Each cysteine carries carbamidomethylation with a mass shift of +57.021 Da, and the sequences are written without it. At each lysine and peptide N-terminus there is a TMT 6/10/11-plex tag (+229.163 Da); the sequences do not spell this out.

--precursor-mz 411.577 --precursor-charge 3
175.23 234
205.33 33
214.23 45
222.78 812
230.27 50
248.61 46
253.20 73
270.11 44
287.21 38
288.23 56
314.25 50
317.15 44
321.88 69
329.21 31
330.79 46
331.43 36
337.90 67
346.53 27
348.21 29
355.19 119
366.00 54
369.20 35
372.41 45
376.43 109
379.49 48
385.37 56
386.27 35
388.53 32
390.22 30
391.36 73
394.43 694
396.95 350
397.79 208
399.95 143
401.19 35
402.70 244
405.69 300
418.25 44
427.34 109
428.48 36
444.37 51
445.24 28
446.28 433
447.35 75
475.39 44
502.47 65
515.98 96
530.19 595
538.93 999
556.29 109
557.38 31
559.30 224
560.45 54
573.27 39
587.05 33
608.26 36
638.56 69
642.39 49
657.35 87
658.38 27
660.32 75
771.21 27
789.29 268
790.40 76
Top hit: SEITELRR
Confidence in the match: 90%
PTMs: only the fixed ones
Elemental formula: C49[13C]4H94N15[15N]O17
Matched intensity: 54%
Bond coverage: 6 of 7
Residues whose order the peaks leave open: L6-R7
Fragment annotation: 175.23 -> y1; 444.37 -> y3; 222.78 -> y3 2+; 573.27 -> y4; 394.43 -> y6 2+; 317.15 -> b1; 446.28 -> b2; 559.30 -> b3; 660.32 -> b4; 789.29 -> b5; 530.19 -> b7 2+; 427.34 -> y3-NH3; 556.29 -> y4-NH3; 657.35 -> y5-NH3; 418.25 -> a2; 405.69 -> parent-H2O 3+; 428.48 -> y3-NH3 isotope; 447.35 -> b2 isotope; 557.38 -> y4-NH3 isotope; 560.45 -> b3 isotope; 658.38 -> y5-NH3 isotope; 790.40 -> b5 isotope

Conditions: Taxonomy: Homo sapiens. The sample: run type: fraction series; material: hiPSC-derived pancreatic endocrine cells and adult pancreatic islets (mixed in TMT pool); extract: basic pH reversed-phase peptide fraction. Digest: trypsin. Fragmentation by CID; spectra measured on Orbitrap Fusion. Expect fragment mass errors of up to 0.5 m/z.